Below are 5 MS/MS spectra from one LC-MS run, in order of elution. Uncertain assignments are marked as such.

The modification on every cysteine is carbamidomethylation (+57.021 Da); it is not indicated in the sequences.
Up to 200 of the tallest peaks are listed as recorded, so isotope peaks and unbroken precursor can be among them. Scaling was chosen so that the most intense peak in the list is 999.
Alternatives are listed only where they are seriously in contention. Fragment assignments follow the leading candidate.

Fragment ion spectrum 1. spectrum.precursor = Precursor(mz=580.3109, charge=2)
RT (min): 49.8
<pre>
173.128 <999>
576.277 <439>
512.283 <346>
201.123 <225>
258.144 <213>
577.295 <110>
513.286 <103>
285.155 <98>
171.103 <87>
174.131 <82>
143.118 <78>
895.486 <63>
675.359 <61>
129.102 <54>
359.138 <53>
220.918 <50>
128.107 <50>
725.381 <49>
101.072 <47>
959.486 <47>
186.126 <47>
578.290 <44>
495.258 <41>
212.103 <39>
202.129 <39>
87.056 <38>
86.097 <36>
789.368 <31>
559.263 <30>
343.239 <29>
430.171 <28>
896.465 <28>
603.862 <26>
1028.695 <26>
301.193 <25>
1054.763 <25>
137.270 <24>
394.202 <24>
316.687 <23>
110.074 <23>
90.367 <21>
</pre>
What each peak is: 576.277 is y5+, 675.359 is y6+ +V, 959.486 is y9+ +GLN, 201.123 is b2+ +TV, 258.144 is b3+ +G, 129.102 is y1-H2O+, 512.283 is y5-CH4SO+, 559.263 is y5-NH3+, 173.128 is a2+, 212.103 is internal-PN, 285.155 is internal-GLN, 359.138 is internal-PNM[+15.9949], 430.171 is internal-PNM[+15.9949]A, 86.097 is imm L/I, 87.056 is imm N, 174.131 is a2+ isotope, 513.286 is y5-CH4SO+ isotope
Match: TVGLNVPNM[+15.9949]AK (0.90)
Chemical formula: C49H86N14O16S
Precursor mass error: +0.5 ppm
Intensity explained: 74%

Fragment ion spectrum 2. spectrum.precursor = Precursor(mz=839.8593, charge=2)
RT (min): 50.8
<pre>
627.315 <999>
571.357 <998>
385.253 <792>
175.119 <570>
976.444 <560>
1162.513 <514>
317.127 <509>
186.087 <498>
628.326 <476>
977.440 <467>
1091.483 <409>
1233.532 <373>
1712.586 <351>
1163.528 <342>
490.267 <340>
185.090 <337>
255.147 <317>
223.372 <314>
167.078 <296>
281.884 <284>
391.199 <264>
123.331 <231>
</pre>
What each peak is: 175.119 is y1+ +R, 391.199 is y3+ +TD, 490.267 is y4+ +V, 627.315 is y5+ +H, 976.444 is y8+ +AYD, 1091.483 is y9+ +D, 1162.513 is y10+ +A, 1233.532 is y11+ +A, 186.087 is internal-GQ, 317.127 is internal-MGQ, 977.440 is y8+ isotope
Match: EMGQAADAYDHVTDR (0.99)
Chemical formula: C68H103N21O27S
Precursor mass error: -0.7 ppm
Intensity explained: 54%

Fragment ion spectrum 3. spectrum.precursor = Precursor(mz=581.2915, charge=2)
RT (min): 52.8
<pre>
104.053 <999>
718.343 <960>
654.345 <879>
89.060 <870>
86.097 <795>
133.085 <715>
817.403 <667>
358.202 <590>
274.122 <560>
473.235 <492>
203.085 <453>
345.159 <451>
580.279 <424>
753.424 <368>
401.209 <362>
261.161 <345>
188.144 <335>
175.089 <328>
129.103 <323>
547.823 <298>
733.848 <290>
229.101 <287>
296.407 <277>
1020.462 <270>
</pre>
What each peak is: 401.209 is y3+ +PER, 718.343 is y6+ +GM[+15.9949]L, 274.122 is b3+ +AAM, 345.159 is b4+ +A, 753.424 is y7-CH4SO+, 86.097 is imm L/I, 104.053 is imm M
Match: AAMAVGM[+15.9949]LPER (0.90)
Chemical formula: C48H84N14O15S2
Precursor mass error: +0.2 ppm
Intensity explained: 36%

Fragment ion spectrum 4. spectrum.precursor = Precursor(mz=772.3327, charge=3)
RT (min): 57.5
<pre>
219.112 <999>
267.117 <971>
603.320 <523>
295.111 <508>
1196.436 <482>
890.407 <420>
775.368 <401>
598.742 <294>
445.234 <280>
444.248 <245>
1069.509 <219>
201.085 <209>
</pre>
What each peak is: 603.320 is y6+, 775.368 is y8+ +GD, 890.407 is y9+ +D, 295.111 is b2+ +YM, 267.117 is a2+
Match: YMLVDGHGNFGSM[+15.9949]DGDSAAAQR (0.60) / none of these (0.40)

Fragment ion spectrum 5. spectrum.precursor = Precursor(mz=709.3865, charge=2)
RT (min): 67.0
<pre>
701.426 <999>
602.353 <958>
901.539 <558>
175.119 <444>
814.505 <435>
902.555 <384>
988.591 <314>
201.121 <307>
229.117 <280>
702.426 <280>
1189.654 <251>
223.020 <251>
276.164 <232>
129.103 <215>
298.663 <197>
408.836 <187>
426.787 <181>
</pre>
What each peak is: 175.119 is y1+ +R, 602.353 is y5+, 701.426 is y6+ +V, 814.505 is y7+ +L, 901.539 is y8+ +S, 988.591 is y9+ +S, 1189.654 is y11+ +SN, 229.117 is b2+ +ID, 201.121 is a2+, 702.426 is y6+ isotope
Match: IDSNSSLVSQLVR (0.99)
Chemical formula: C59H104N18O22
Precursor mass error: +0.8 ppm
Intensity explained: 75%

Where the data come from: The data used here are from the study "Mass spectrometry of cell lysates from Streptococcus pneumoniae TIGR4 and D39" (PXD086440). Species in the dataset: Streptococcus pneumoniae TIGR4 and Streptococcus pneumoniae D39. Filtered lysates separated on Superdex 75 SEC; fractions 4-5 concentrated (10 kDa cutoff), run on 12% SDS-PAGE, Coomassie-stained bands excised and trypsin-digested; LC-MS/MS on Q Exactive HF. Sample conditions: strain: D39; genotype: wild type; material: cell lysate; extract: size-exclusion fractions 4-5, >10 kDa, SDS-PAGE band. Enzymatic digestion was performed using trypsin. Measurements were performed with Q Exactive HF as the instrument.